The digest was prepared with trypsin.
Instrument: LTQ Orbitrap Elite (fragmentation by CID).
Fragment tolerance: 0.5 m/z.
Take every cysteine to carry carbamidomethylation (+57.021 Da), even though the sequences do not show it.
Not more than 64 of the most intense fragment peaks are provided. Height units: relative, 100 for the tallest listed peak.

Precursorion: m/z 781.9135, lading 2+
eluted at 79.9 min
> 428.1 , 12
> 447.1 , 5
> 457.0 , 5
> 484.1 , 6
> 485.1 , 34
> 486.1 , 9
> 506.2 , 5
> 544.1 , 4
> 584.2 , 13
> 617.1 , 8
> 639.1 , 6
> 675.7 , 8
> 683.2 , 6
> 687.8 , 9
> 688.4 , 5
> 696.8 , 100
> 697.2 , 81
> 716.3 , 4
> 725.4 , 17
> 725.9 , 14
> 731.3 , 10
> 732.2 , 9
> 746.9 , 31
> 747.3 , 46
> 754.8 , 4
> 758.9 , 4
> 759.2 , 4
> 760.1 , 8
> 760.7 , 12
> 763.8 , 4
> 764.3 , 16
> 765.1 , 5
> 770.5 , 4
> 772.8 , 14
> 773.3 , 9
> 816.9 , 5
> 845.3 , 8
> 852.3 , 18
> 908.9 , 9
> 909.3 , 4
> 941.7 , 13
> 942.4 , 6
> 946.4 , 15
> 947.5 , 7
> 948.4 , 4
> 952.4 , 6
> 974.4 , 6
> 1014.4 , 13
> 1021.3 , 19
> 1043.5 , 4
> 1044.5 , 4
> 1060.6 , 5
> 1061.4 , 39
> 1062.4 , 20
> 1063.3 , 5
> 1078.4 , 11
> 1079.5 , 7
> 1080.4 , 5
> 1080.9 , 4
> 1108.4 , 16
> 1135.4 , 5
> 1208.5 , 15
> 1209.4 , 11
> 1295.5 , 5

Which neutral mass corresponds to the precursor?
1561.812 Da, where the mass equals 2 times (m/z − 1.00728).

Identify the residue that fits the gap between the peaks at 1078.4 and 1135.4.
Delta = 57.0; match: glycine (G) (residue mass 57.0).

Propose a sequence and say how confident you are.
LGPSFDTNFVGPIAK 0.99

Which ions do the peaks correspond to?
| m/z | ion |
|---|---|
| 428.1 | y4 |
| 484.1 | b5-H2O |
| 485.1 | y5 |
| 486.1 | y5 M+1 |
| 584.2 | y6 |
| 617.1 | b6 |
| 687.8 | y13-H2O++ |
| 696.8 | y13++ |
| 725.4 | y14++ |
| 731.3 | y7 |
| 772.8 | precursor-H2O++ |
| 845.3 | y8 |
| 946.4 | y9 |
| 947.5 | y9 M+1 |
| 1061.4 | y10 |
| 1062.4 | y10 M+1 |
| 1078.4 | b10 |
| 1079.5 | b10 M+1 |
| 1135.4 | b11 |
| 1208.5 | y11 |
| 1209.4 | y11 M+1 |
| 1295.5 | y12 |

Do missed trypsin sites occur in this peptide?
The peptide contains none.